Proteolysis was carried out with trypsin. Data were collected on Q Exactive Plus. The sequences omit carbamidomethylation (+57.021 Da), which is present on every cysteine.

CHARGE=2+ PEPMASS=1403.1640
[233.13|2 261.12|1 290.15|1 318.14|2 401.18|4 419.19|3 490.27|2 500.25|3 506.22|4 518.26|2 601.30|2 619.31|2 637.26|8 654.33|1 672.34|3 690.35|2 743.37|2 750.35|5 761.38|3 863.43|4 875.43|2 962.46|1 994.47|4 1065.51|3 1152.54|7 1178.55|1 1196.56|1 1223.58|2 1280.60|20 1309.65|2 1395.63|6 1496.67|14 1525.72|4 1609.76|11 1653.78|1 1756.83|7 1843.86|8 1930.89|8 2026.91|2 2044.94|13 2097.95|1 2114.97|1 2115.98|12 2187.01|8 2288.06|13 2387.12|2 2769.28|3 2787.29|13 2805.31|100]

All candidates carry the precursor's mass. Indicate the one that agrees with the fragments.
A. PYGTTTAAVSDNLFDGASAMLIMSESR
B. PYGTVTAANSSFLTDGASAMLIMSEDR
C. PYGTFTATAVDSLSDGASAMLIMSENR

The peptide is PYGTVTAANSSFLTDGASAMLIMSEDR (B). The b and y ion matches total 5 for A, 34 for B and 4 for C.

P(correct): 99%
Explained peaks: 290.15 = y2 | 506.22 = y4 | 637.26 = y5 | 750.35 = y6 | 863.43 = y7 | 994.47 = y8 | 1065.51 = y9 | 1152.54 = y10 | 1223.58 = y11 | 1280.60 = y12 | 1395.63 = y13 | 1496.67 = y14 | 1609.76 = y15 | 1756.83 = y16 | 1843.86 = y17 | 1930.89 = y18 | 2044.94 = y19 | 2115.98 = y20 | 2187.01 = y21 | 2288.06 = y22 | 261.12 = b2 | 318.14 = b3 | 419.19 = b4 | 518.26 = b5 | 619.31 = b6 | 690.35 = b7 | 761.38 = b8 | 875.43 = b9 | 962.46 = b10 | 1196.56 = b12 | 1309.65 = b13 | 1525.72 = b15 | 1653.78 = b17 | 2387.12 = b24 | 2026.91 = y19-H2O | 2097.95 = y20-H2O | 401.18 = b4-H2O | 500.25 = b5-H2O | 601.30 = b6-H2O | 672.34 = b7-H2O | 743.37 = b8-H2O | 1178.55 = b12-H2O | 233.13 = a2 | 490.27 = a5 | 2805.31 = precursor